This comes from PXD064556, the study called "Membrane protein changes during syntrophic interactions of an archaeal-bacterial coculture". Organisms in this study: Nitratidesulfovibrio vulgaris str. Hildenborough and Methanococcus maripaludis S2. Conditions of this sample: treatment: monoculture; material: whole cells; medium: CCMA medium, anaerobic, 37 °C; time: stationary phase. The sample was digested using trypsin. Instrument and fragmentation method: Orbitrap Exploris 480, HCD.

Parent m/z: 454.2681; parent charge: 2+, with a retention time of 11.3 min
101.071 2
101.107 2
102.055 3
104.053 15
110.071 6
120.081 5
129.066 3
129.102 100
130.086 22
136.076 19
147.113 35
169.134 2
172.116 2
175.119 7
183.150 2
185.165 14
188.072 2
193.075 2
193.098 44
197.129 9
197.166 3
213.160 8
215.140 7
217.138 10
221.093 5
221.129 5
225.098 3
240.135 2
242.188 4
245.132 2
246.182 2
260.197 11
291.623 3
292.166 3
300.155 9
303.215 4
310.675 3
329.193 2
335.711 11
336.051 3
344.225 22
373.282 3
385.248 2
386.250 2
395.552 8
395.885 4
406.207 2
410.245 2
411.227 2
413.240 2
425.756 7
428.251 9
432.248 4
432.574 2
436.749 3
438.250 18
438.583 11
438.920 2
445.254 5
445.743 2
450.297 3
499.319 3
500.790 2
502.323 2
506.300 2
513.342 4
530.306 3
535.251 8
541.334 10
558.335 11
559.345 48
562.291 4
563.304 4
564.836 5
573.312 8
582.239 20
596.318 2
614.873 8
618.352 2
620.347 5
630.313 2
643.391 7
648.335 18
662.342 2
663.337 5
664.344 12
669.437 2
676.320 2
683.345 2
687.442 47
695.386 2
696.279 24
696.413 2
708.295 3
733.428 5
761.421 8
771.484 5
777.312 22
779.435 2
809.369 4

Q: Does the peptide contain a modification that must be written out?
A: No.

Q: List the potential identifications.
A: GYKGEILK - 0.99

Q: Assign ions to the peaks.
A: y(1) +K (147.113), y(2) +L (260.197), y(3) +I (373.282), y(4) +E (502.323), y(5) +G (559.345), y(6) +K (687.442), y(6)^2+ (344.225), y(7)^2+ +Y (425.756), b(2) +GY (221.093), b(4) +KG (406.207), b(5) +E (535.251), b(6) +I (648.335), b(7) +L (761.421), y(1)-18 (129.102), y(1)-17 (130.086), y(2)-18 (242.188), y(5)-18 (541.334), y(6)-17^2+ (335.711), a(2) (193.098), a(7) (733.428), int. GEI (300.155), int. GEIL (413.240), int. KGEI (428.251), K immonium (101.107), E immonium (102.055), Y immonium (136.076)

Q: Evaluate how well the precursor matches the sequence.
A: Theoretical m/z = 454.2660, thus error = +4.6 ppm.

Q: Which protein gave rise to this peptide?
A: ABC transporter ATP binding protein family member (MMP0167, Q6M0V1, Methanococcus maripaludis), residues 105 to 112.